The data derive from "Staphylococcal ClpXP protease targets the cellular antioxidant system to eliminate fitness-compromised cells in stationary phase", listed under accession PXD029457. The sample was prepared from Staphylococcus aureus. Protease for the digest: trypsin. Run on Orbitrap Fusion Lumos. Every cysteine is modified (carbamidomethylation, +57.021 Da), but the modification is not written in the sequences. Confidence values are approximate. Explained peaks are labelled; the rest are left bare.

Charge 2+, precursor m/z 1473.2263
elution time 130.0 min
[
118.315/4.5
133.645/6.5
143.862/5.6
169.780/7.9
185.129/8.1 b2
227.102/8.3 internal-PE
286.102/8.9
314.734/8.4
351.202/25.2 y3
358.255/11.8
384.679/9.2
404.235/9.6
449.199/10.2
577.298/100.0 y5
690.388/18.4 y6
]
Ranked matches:
1) ALESDTTFSSIGATIADNFNVTLPEFGK - 0.60